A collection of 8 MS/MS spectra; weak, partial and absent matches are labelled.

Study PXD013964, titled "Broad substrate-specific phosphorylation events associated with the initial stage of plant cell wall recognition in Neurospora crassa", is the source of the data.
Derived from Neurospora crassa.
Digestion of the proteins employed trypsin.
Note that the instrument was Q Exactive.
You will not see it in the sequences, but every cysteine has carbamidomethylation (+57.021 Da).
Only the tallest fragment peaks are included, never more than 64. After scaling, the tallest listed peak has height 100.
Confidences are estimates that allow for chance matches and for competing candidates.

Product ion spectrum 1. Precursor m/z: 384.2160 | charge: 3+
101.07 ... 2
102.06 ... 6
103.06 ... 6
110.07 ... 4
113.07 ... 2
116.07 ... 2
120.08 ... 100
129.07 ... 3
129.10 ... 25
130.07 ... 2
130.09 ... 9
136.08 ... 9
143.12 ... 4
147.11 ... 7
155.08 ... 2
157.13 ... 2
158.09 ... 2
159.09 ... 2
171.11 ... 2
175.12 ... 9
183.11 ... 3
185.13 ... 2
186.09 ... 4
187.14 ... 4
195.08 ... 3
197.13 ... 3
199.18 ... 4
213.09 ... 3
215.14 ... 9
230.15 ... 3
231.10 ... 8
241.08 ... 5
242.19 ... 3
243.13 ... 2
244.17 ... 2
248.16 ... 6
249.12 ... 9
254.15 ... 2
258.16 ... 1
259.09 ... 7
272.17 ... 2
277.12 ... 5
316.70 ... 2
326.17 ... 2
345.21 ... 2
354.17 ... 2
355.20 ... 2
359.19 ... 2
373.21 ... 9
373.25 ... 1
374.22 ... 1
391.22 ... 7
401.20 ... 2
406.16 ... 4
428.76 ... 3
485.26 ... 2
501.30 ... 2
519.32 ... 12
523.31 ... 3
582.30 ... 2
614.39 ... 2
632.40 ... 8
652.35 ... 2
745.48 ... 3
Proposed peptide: FEEIIKE[Methyl]TK [fairly confident]
Monoisotopic mass: 1149.6281 Da | Precursor error: -1.7 ppm | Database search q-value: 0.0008 | Observed mass: 1149.626 Da
What each peak is:
101.07 ... 2 unassigned
102.06 ... 6 immonium E
103.06 ... 6 unassigned
110.07 ... 4 unassigned
113.07 ... 2 unassigned
116.07 ... 2 y2-NH3²⁺
120.08 ... 100 immonium F
129.07 ... 3 unassigned
129.10 ... 25 y1-H2O
130.07 ... 2 unassigned
130.09 ... 9 y1-NH3
136.08 ... 9 unassigned
143.12 ... 4 unassigned
147.11 ... 7 y1
155.08 ... 2 unassigned
157.13 ... 2 unassigned
158.09 ... 2 unassigned
159.09 ... 2 unassigned
171.11 ... 2 unassigned
175.12 ... 9 unassigned
183.11 ... 3 unassigned
185.13 ... 2 unassigned
186.09 ... 4 unassigned
187.14 ... 4 unassigned
195.08 ... 3 unassigned
197.13 ... 3 unassigned
199.18 ... 4 unassigned
213.09 ... 3 unassigned
215.14 ... 9 EI-CO internal
230.15 ... 3 y2-H2O
231.10 ... 8 EE-CO internal
241.08 ... 5 EE-H2O internal
242.19 ... 3 IK internal
243.13 ... 2 EI internal
244.17 ... 2 unassigned
248.16 ... 6 y2
249.12 ... 9 a2
254.15 ... 2 unassigned
258.16 ... 1 unassigned
259.09 ... 7 EE internal
272.17 ... 2 unassigned
277.12 ... 5 b2
316.70 ... 2 y5²⁺
326.17 ... 2 unassigned
345.21 ... 2 unassigned
354.17 ... 2 unassigned
355.20 ... 2 unassigned
359.19 ... 2 unassigned
373.21 ... 9 y3-H2O
373.25 ... 1 y6²⁺
374.22 ... 1 unassigned
391.22 ... 7 y3
401.20 ... 2 unassigned
406.16 ... 4 b3
428.76 ... 3 y7-H2O²⁺
485.26 ... 2 unassigned
501.30 ... 2 y4-H2O
519.32 ... 12 y4
523.31 ... 3 unassigned
582.30 ... 2 unassigned
614.39 ... 2 y5-H2O
632.40 ... 8 y5
652.35 ... 2 unassigned
745.48 ... 3 y6

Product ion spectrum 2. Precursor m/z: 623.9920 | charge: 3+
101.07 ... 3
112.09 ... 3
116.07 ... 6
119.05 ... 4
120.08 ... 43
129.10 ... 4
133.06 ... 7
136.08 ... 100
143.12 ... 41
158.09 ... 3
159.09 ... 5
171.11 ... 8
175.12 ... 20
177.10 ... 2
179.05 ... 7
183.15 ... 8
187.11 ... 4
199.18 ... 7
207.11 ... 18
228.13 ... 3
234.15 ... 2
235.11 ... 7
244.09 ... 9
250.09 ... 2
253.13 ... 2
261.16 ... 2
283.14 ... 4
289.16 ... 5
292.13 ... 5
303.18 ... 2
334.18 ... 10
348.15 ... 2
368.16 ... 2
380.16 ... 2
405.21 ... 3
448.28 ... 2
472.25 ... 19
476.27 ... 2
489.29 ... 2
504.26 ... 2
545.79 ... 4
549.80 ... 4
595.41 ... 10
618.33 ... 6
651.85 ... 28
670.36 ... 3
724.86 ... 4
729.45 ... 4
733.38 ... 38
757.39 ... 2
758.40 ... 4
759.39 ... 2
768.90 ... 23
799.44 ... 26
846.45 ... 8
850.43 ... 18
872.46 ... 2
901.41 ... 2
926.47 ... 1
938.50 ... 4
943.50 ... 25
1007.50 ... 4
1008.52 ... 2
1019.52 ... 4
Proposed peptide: GIYAYGFER[Methyl]PSAIQQR [tentative]; else GIYAYGFE[Methyl]RPSAIQQR [tentative]
Positional isomers that this scan does not fully resolve.
Observed mass: 1868.954 Da
What each peak is for the first candidate:
101.07 ... 3 immonium Q
112.09 ... 3 immonium R-NH3
116.07 ... 6 unassigned
119.05 ... 4 unassigned
120.08 ... 43 immonium F
129.10 ... 4 unassigned
133.06 ... 7 unassigned
136.08 ... 100 immonium Y
143.12 ... 41 a2
158.09 ... 3 y1-NH3
159.09 ... 5 unassigned
171.11 ... 8 b2
175.12 ... 20 y1
177.10 ... 2 unassigned
179.05 ... 7 unassigned
183.15 ... 8 unassigned
187.11 ... 4 unassigned
199.18 ... 7 unassigned
207.11 ... 18 YA-CO internal
228.13 ... 3 unassigned
234.15 ... 2 unassigned
235.11 ... 7 YA internal
244.09 ... 9 unassigned
250.09 ... 2 unassigned
253.13 ... 2 unassigned
261.16 ... 2 unassigned
283.14 ... 4 unassigned
289.16 ... 5 unassigned
292.13 ... 5 AYG internal
303.18 ... 2 y2
334.18 ... 10 b3
348.15 ... 2 unassigned
368.16 ... 2 YGF internal
380.16 ... 2 unassigned
405.21 ... 3 b4
448.28 ... 2 unassigned
472.25 ... 19 unassigned
476.27 ... 2 unassigned
489.29 ... 2 unassigned
504.26 ... 2 GFER[Methyl] internal
545.79 ... 4 unassigned
549.80 ... 4 y9²⁺
595.41 ... 10 unassigned
618.33 ... 6 unassigned
651.85 ... 28 y11²⁺
670.36 ... 3 unassigned
724.86 ... 4 y12-NH3²⁺
729.45 ... 4 unassigned
733.38 ... 38 y12²⁺
757.39 ... 2 unassigned
758.40 ... 4 unassigned
759.39 ... 2 unassigned
768.90 ... 23 y13²⁺
799.44 ... 26 y7
846.45 ... 8 unassigned
850.43 ... 18 y14²⁺
872.46 ... 2 unassigned
901.41 ... 2 b8
926.47 ... 1 unassigned
938.50 ... 4 unassigned
943.50 ... 25 unassigned
1007.50 ... 4 unassigned
1008.52 ... 2 unassigned
1019.52 ... 4 unassigned

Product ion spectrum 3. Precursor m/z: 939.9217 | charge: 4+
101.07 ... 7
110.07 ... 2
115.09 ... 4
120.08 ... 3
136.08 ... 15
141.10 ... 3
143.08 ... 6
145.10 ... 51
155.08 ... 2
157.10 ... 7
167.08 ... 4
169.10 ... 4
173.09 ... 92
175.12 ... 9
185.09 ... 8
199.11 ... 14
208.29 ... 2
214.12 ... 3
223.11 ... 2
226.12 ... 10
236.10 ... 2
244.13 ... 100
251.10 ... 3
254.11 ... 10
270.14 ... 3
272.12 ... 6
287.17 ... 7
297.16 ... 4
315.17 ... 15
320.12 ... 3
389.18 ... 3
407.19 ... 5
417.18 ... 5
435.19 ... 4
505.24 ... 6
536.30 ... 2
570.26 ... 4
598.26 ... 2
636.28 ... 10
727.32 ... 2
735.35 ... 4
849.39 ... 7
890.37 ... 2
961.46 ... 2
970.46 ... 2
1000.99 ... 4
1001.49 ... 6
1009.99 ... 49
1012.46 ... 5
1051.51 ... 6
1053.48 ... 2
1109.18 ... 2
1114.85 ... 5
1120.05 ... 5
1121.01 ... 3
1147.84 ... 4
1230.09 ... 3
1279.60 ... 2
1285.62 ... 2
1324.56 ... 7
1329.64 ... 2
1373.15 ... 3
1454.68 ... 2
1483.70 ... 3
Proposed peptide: TAAAPSSYYSAQGYHT[Phospho]PPRGQPSSSLYNVMSNER selected as M+2 [confident]
Monoisotopic mass: 3753.6519 Da | Observed mass: 3755.658 Da (M+2 peak)
What each peak is:
101.07 ... 7 immonium Q
110.07 ... 2 immonium H
115.09 ... 4 AA-CO internal
120.08 ... 3 unassigned
136.08 ... 15 immonium Y
141.10 ... 3 AP-CO internal
143.08 ... 6 AA internal
145.10 ... 51 a2
155.08 ... 2 b2-H2O
157.10 ... 7 PS-CO internal
167.08 ... 4 PS-H2O internal
169.10 ... 4 AP internal
173.09 ... 92 b2
175.12 ... 9 y1
185.09 ... 8 PS internal
199.11 ... 14 unassigned
208.29 ... 2 unassigned
214.12 ... 3 NV internal
223.11 ... 2 SY-CO internal
226.12 ... 10 b3-H2O
236.10 ... 2 unassigned
244.13 ... 100 b3
251.10 ... 3 SY internal
254.11 ... 10 PSS-H2O internal
270.14 ... 3 unassigned
272.12 ... 6 PSS internal
287.17 ... 7 a4
297.16 ... 4 b4-H2O
315.17 ... 15 b4
320.12 ... 3 unassigned
389.18 ... 3 unassigned
407.19 ... 5 unassigned
417.18 ... 5 unassigned
435.19 ... 4 PSSY internal
505.24 ... 6 y4
536.30 ... 2 PPRGQ internal
570.26 ... 4 unassigned
598.26 ... 2 PSSYY internal
636.28 ... 10 y5
727.32 ... 2 unassigned
735.35 ... 4 y6
849.39 ... 7 y7
890.37 ... 2 unassigned
961.46 ... 2 y17²⁺
970.46 ... 2 unassigned
1000.99 ... 4 y18-H2O²⁺
1001.49 ... 6 y18-NH3²⁺
1009.99 ... 49 y18²⁺
1012.46 ... 5 y8
1051.51 ... 6 y19-H3PO4²⁺
1053.48 ... 2 unassigned
1109.18 ... 2 unassigned
1114.85 ... 5 unassigned
1120.05 ... 5 y20-H3PO4²⁺
1121.01 ... 3 unassigned
1147.84 ... 4 unassigned
1230.09 ... 3 y22-H3PO4²⁺
1279.60 ... 2 unassigned
1285.62 ... 2 unassigned
1324.56 ... 7 unassigned
1329.64 ... 2 y24-H3PO4²⁺
1373.15 ... 3 y25-H3PO4²⁺
1454.68 ... 2 y26-H3PO4²⁺
1483.70 ... 3 y13

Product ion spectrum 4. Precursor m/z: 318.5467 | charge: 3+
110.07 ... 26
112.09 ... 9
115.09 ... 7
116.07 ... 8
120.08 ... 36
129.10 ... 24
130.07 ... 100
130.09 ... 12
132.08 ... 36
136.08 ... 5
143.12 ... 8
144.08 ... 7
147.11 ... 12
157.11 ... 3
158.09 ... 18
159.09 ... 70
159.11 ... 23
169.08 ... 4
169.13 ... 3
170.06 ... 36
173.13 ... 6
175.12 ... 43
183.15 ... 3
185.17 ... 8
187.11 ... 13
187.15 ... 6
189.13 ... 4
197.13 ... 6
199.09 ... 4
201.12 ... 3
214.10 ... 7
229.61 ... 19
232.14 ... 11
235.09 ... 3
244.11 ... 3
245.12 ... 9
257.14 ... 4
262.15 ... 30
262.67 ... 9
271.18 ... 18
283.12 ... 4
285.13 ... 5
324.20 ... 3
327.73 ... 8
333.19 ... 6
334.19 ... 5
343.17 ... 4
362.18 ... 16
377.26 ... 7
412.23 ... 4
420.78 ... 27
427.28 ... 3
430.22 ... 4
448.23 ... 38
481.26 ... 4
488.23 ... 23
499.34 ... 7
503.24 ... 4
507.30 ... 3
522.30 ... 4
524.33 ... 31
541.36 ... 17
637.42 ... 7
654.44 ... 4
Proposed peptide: LSVIPVR[Methyl]R [fairly confident]
Monoisotopic mass: 952.6182 Da | Precursor error: +0.1 ppm | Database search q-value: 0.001 | Observed mass: 952.618 Da
What each peak is:
110.07 ... 26 unassigned
112.09 ... 9 immonium R-NH3
115.09 ... 7 unassigned
116.07 ... 8 unassigned
120.08 ... 36 unassigned
129.10 ... 24 unassigned
130.07 ... 100 unassigned
130.09 ... 12 unassigned
132.08 ... 36 unassigned
136.08 ... 5 unassigned
143.12 ... 8 unassigned
144.08 ... 7 unassigned
147.11 ... 12 unassigned
157.11 ... 3 y1-H2O
158.09 ... 18 y1-NH3
159.09 ... 70 unassigned
159.11 ... 23 unassigned
169.08 ... 4 unassigned
169.13 ... 3 unassigned
170.06 ... 36 unassigned
173.13 ... 6 a2
175.12 ... 43 y1
183.15 ... 3 unassigned
185.17 ... 8 unassigned
187.11 ... 13 unassigned
187.15 ... 6 unassigned
189.13 ... 4 unassigned
197.13 ... 6 unassigned
199.09 ... 4 unassigned
201.12 ... 3 b2
214.10 ... 7 unassigned
229.61 ... 19 unassigned
232.14 ... 11 unassigned
235.09 ... 3 unassigned
244.11 ... 3 unassigned
245.12 ... 9 unassigned
257.14 ... 4 unassigned
262.15 ... 30 unassigned
262.67 ... 9 y4-NH3²⁺
271.18 ... 18 y4²⁺
283.12 ... 4 unassigned
285.13 ... 5 unassigned
324.20 ... 3 unassigned
327.73 ... 8 y5²⁺
333.19 ... 6 unassigned
334.19 ... 5 unassigned
343.17 ... 4 unassigned
362.18 ... 16 unassigned
377.26 ... 7 y6²⁺
412.23 ... 4 unassigned
420.78 ... 27 y7²⁺
427.28 ... 3 y3-NH3
430.22 ... 4 unassigned
448.23 ... 38 unassigned
481.26 ... 4 unassigned
488.23 ... 23 unassigned
499.34 ... 7 unassigned
503.24 ... 4 unassigned
507.30 ... 3 unassigned
522.30 ... 4 unassigned
524.33 ... 31 y4-NH3
541.36 ... 17 y4
637.42 ... 7 y5-NH3
654.44 ... 4 y5

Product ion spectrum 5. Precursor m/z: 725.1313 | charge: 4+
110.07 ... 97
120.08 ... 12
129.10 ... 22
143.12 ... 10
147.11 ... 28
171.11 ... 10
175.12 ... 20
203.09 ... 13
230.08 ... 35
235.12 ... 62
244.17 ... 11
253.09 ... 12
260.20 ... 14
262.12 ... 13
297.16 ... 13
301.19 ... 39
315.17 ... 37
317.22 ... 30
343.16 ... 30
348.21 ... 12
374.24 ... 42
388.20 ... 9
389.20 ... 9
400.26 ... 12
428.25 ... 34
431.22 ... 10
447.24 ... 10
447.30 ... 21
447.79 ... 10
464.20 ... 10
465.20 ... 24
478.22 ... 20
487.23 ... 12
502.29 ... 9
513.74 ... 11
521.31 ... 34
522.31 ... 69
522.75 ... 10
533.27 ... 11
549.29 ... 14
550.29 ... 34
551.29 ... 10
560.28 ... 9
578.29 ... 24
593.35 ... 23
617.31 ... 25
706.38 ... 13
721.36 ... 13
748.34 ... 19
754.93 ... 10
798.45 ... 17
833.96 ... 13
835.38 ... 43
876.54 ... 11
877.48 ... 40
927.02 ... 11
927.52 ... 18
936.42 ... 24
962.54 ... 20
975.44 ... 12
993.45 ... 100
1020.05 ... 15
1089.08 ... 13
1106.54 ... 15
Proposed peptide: HPTGSQIHDAVSASGTTNLEGPVRPVIR selected as M+1 [fairly confident]
Monoisotopic mass: 2895.4951 Da | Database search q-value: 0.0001 | Observed mass: 2896.496 Da (M+1 peak)
What each peak is:
110.07 ... 97 immonium H
120.08 ... 12 unassigned
129.10 ... 22 unassigned
143.12 ... 10 unassigned
147.11 ... 28 unassigned
171.11 ... 10 unassigned
175.12 ... 20 y1
203.09 ... 13 unassigned
230.08 ... 35 unassigned
235.12 ... 62 b2
244.17 ... 11 unassigned
253.09 ... 12 unassigned
260.20 ... 14 unassigned
262.12 ... 13 unassigned
297.16 ... 13 unassigned
301.19 ... 39 unassigned
315.17 ... 37 unassigned
317.22 ... 30 unassigned
343.16 ... 30 PTGS internal
348.21 ... 12 unassigned
374.24 ... 42 unassigned
388.20 ... 9 unassigned
389.20 ... 9 unassigned
400.26 ... 12 unassigned
428.25 ... 34 unassigned
431.22 ... 10 unassigned
447.24 ... 10 unassigned
447.30 ... 21 y8²⁺
447.79 ... 10 unassigned
464.20 ... 10 unassigned
465.20 ... 24 unassigned
478.22 ... 20 b9-H2O²⁺
487.23 ... 12 b9²⁺
502.29 ... 9 unassigned
513.74 ... 11 b10-H2O²⁺
521.31 ... 34 unassigned
522.31 ... 69 unassigned
522.75 ... 10 b10²⁺
533.27 ... 11 unassigned
549.29 ... 14 unassigned
550.29 ... 34 unassigned
551.29 ... 10 unassigned
560.28 ... 9 unassigned
578.29 ... 24 unassigned
593.35 ... 23 unassigned
617.31 ... 25 unassigned
706.38 ... 13 unassigned
721.36 ... 13 b7
748.34 ... 19 unassigned
754.93 ... 10 y14²⁺
798.45 ... 17 y15²⁺
833.96 ... 13 y16²⁺
835.38 ... 43 unassigned
876.54 ... 11 y8-NH3
877.48 ... 40 y17²⁺
927.02 ... 11 y18²⁺
927.52 ... 18 y18²⁺ iso1
936.42 ... 24 unassigned
962.54 ... 20 y19²⁺
975.44 ... 12 unassigned
993.45 ... 100 unassigned
1020.05 ... 15 y20²⁺
1089.08 ... 13 unassigned
1106.54 ... 15 unassigned

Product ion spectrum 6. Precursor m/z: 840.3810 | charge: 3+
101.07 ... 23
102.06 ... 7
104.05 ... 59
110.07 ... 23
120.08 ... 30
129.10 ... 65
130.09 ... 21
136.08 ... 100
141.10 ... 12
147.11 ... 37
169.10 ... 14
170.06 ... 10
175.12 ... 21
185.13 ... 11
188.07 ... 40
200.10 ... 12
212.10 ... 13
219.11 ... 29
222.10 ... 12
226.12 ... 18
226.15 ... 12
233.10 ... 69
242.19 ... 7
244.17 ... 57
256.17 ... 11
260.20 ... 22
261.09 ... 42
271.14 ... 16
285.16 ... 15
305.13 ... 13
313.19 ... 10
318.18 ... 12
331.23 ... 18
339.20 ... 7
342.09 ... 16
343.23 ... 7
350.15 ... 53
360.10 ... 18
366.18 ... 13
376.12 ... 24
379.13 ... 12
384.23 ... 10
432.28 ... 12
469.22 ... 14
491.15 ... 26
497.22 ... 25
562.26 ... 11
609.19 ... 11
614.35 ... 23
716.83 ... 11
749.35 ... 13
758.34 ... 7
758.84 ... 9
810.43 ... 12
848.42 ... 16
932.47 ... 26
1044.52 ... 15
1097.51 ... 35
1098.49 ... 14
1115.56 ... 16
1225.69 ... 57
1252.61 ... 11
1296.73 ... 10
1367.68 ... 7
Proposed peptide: MEDDYPAGGTLDHAYASYQTALK selected as M+2 [confident]
Monoisotopic mass: 2516.1166 Da | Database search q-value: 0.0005 | Observed mass: 2518.121 Da (M+2 peak)
What each peak is:
101.07 ... 23 immonium Q
102.06 ... 7 immonium E
104.05 ... 59 immonium M
110.07 ... 23 immonium H
120.08 ... 30 unassigned
129.10 ... 65 y1-H2O
130.09 ... 21 y1-NH3
136.08 ... 100 immonium Y
141.10 ... 12 unassigned
147.11 ... 37 y1
169.10 ... 14 unassigned
170.06 ... 10 unassigned
175.12 ... 21 unassigned
185.13 ... 11 unassigned
188.07 ... 40 unassigned
200.10 ... 12 unassigned
212.10 ... 13 unassigned
219.11 ... 29 unassigned
222.10 ... 12 unassigned
226.12 ... 18 PAG internal
226.15 ... 12 unassigned
233.10 ... 69 a2
242.19 ... 7 y2-H2O
244.17 ... 57 unassigned
256.17 ... 11 unassigned
260.20 ... 22 y2
261.09 ... 42 b2
271.14 ... 16 unassigned
285.16 ... 15 unassigned
305.13 ... 13 unassigned
313.19 ... 10 unassigned
318.18 ... 12 unassigned
331.23 ... 18 y3
339.20 ... 7 unassigned
342.09 ... 16 EDD-H2O internal
343.23 ... 7 unassigned
350.15 ... 53 unassigned
360.10 ... 18 EDD internal
366.18 ... 13 LDH internal
376.12 ... 24 b3
379.13 ... 12 unassigned
384.23 ... 10 unassigned
432.28 ... 12 y4
469.22 ... 14 unassigned
491.15 ... 26 b4
497.22 ... 25 unassigned
562.26 ... 11 unassigned
609.19 ... 11 unassigned
614.35 ... 23 unassigned
716.83 ... 11 unassigned
749.35 ... 13 unassigned
758.34 ... 7 unassigned
758.84 ... 9 unassigned
810.43 ... 12 y7
848.42 ... 16 y16²⁺
932.47 ... 26 y18²⁺
1044.52 ... 15 y9
1097.51 ... 35 unassigned
1098.49 ... 14 unassigned
1115.56 ... 16 y10
1225.69 ... 57 unassigned
1252.61 ... 11 y11
1296.73 ... 10 unassigned
1367.68 ... 7 y12

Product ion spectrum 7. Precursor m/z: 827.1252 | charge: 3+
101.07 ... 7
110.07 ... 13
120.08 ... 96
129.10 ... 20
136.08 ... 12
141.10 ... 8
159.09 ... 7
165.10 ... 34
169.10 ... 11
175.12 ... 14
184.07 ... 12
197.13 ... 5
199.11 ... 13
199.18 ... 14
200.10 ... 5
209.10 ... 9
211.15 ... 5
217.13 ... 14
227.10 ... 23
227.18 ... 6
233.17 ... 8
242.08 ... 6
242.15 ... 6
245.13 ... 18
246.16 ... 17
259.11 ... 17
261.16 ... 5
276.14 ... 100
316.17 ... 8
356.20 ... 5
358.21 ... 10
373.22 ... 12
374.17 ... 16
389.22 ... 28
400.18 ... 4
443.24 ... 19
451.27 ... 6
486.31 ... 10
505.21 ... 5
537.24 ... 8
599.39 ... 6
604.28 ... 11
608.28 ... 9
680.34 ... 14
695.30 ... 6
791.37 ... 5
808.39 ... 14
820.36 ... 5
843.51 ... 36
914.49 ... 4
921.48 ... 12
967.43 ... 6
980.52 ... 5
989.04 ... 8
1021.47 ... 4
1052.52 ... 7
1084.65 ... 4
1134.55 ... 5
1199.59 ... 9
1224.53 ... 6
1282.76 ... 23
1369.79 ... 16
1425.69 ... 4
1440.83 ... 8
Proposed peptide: FQILPSTNHASPTGALPFILPTR selected as M+1 [confident]
Monoisotopic mass: 2477.3431 Da | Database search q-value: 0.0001 | Observed mass: 2478.354 Da (M+1 peak)
What each peak is:
101.07 ... 7 immonium Q
110.07 ... 13 immonium H
120.08 ... 96 immonium F
129.10 ... 20 unassigned
136.08 ... 12 unassigned
141.10 ... 8 unassigned
159.09 ... 7 unassigned
165.10 ... 34 unassigned
169.10 ... 11 unassigned
175.12 ... 14 y1
184.07 ... 12 unassigned
197.13 ... 5 unassigned
199.11 ... 13 PT internal
199.18 ... 14 IL-CO internal
200.10 ... 5 unassigned
209.10 ... 9 HA internal
211.15 ... 5 LP internal
217.13 ... 14 PF-CO internal
227.10 ... 23 unassigned
227.18 ... 6 IL internal
233.17 ... 8 FI-CO internal
242.08 ... 6 unassigned
242.15 ... 6 QI internal
245.13 ... 18 PF internal
246.16 ... 17 unassigned
259.11 ... 17 b2-NH3
261.16 ... 5 FI internal
276.14 ... 100 b2
316.17 ... 8 unassigned
356.20 ... 5 y3-NH3
358.21 ... 10 LPF internal
373.22 ... 12 y3
374.17 ... 16 unassigned
389.22 ... 28 b3
400.18 ... 4 PSTN internal
443.24 ... 19 unassigned
451.27 ... 6 unassigned
486.31 ... 10 y4
505.21 ... 5 unassigned
537.24 ... 8 PSTNH internal
599.39 ... 6 y5
604.28 ... 11 unassigned
608.28 ... 9 PSTNHA internal
680.34 ... 14 unassigned
695.30 ... 6 unassigned
791.37 ... 5 unassigned
808.39 ... 14 unassigned
820.36 ... 5 unassigned
843.51 ... 36 y7
914.49 ... 4 unassigned
921.48 ... 12 unassigned
967.43 ... 6 unassigned
980.52 ... 5 y19-NH3²⁺
989.04 ... 8 y19²⁺
1021.47 ... 4 unassigned
1052.52 ... 7 unassigned
1084.65 ... 4 y10
1134.55 ... 5 unassigned
1199.59 ... 9 unassigned
1224.53 ... 6 unassigned
1282.76 ... 23 y12
1369.79 ... 16 y13
1425.69 ... 4 unassigned
1440.83 ... 8 y14

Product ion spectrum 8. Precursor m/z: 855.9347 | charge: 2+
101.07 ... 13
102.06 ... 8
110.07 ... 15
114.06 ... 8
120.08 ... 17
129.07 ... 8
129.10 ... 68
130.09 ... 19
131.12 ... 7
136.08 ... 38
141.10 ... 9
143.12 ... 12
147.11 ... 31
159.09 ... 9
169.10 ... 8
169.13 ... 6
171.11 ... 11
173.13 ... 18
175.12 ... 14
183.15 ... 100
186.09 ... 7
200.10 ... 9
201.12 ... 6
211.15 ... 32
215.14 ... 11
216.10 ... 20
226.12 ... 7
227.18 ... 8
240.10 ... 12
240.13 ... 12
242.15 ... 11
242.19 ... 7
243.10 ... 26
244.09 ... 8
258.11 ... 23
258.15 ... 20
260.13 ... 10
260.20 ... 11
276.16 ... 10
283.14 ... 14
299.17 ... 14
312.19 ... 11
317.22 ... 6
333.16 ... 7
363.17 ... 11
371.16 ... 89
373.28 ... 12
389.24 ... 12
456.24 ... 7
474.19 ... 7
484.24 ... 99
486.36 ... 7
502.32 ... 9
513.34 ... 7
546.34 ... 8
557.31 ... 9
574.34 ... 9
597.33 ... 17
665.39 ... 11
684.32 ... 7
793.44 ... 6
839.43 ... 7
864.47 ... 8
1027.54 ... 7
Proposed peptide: PITNEEYAQYLLEK [confident]
Monoisotopic mass: 1709.8512 Da | Precursor error: +2.1 ppm | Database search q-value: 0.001 | Observed mass: 1709.855 Da
What each peak is:
101.07 ... 13 immonium Q
102.06 ... 8 immonium E
110.07 ... 15 unassigned
114.06 ... 8 unassigned
120.08 ... 17 unassigned
129.07 ... 8 unassigned
129.10 ... 68 y1-H2O
130.09 ... 19 y1-NH3
131.12 ... 7 unassigned
136.08 ... 38 immonium Y
141.10 ... 9 unassigned
143.12 ... 12 unassigned
147.11 ... 31 y1
159.09 ... 9 unassigned
169.10 ... 8 unassigned
169.13 ... 6 unassigned
171.11 ... 11 unassigned
173.13 ... 18 unassigned
175.12 ... 14 unassigned
183.15 ... 100 a2
186.09 ... 7 unassigned
200.10 ... 9 unassigned
201.12 ... 6 unassigned
211.15 ... 32 b2
215.14 ... 11 unassigned
216.10 ... 20 unassigned
226.12 ... 7 unassigned
227.18 ... 8 unassigned
240.10 ... 12 unassigned
240.13 ... 12 unassigned
242.15 ... 11 unassigned
242.19 ... 7 unassigned
243.10 ... 26 unassigned
244.09 ... 8 unassigned
258.11 ... 23 unassigned
258.15 ... 20 y2-H2O
260.13 ... 10 unassigned
260.20 ... 11 unassigned
276.16 ... 10 y2
283.14 ... 14 unassigned
299.17 ... 14 unassigned
312.19 ... 11 b3
317.22 ... 6 unassigned
333.16 ... 7 unassigned
363.17 ... 11 YAQ internal
371.16 ... 89 unassigned
373.28 ... 12 unassigned
389.24 ... 12 y3
456.24 ... 7 unassigned
474.19 ... 7 TNEE internal
484.24 ... 99 unassigned
486.36 ... 7 unassigned
502.32 ... 9 y4
513.34 ... 7 unassigned
546.34 ... 8 unassigned
557.31 ... 9 unassigned
574.34 ... 9 unassigned
597.33 ... 17 unassigned
665.39 ... 11 y5
684.32 ... 7 b6
793.44 ... 6 y6
839.43 ... 7 unassigned
864.47 ... 8 y7
1027.54 ... 7 y8